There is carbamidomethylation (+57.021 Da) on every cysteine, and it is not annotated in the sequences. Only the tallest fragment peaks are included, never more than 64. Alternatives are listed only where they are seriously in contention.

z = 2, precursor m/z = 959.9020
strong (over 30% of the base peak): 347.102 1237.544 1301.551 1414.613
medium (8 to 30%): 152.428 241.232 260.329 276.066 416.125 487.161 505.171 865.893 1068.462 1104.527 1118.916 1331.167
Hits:
1) CDASAISSTNM(+15.99)TM(+15.99)QNQK, 90%
Modifications: oxidation on M11 and oxidation on M13
Formula: C72H123N23O32S3
Calculated monoisotopic mass: 1917.7867 Da
Precursor mass error: +1.5 ppm
Matched intensity: 63%
Bonds covered: 4 of 16
Observed mass: 1917.789 Da
Labelled peaks: 1301.551: y11, 276.066: b2, 347.102: b3, 505.171: b5, 1237.544: y11-64, 416.125: b4-18, 487.161: b5-18

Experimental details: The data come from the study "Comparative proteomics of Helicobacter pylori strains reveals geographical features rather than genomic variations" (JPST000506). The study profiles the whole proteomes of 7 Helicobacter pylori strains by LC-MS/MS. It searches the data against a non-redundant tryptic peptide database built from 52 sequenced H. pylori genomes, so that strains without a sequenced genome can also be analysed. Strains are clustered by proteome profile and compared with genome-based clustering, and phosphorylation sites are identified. Sample details: organism: Helicobacter pylori. Proteolytic enzyme: trypsin.